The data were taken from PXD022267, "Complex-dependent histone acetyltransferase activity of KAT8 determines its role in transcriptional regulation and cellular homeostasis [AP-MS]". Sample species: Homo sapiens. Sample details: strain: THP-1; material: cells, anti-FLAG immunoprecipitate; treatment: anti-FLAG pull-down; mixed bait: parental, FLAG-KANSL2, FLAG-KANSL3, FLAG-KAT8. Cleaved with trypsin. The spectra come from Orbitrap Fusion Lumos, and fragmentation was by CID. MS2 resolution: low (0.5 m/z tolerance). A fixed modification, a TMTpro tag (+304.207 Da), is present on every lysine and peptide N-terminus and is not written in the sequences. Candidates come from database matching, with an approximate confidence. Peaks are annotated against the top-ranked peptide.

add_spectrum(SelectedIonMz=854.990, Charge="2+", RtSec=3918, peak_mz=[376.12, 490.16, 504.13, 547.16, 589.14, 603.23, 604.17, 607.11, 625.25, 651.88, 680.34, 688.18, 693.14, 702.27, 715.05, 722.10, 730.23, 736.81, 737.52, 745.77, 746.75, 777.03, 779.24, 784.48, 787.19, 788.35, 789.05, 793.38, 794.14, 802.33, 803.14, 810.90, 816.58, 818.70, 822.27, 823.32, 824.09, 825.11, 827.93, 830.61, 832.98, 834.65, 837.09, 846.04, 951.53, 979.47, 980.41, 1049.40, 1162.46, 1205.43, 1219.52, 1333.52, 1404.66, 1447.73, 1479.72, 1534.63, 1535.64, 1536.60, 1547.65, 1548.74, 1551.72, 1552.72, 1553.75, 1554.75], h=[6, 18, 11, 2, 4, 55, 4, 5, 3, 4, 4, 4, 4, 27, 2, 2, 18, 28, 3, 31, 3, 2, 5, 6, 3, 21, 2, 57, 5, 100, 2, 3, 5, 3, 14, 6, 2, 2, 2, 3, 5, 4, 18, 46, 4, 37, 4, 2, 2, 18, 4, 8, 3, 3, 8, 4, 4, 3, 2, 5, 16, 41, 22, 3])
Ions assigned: 376.12 [b1], 490.16 [b2], 504.13 [y5], 547.16 [b3], 603.23 [b6^2], 702.27 [b8^2], 730.23 [y7], 736.81 [b9-18^2], 745.77 [b9^2], 793.38 [b10-18^2], 802.33 [b10^2], 846.04 [precursor-18^2], 951.53 [a4], 979.47 [b4], 980.41 [b4 M+1], 1162.46 [y8], 1205.43 [b6], 1219.52 [y9], 1333.52 [y10]
Peptide: ANGKPEPTSIS (99%)
Modifications: only the fixed ones | Share of listed intensity explained: 64% | Backbone bonds with an ion: 8 of 10 | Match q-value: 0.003 | Protein's organism: Homo sapiens | Measured neutral mass: 1707.965 Da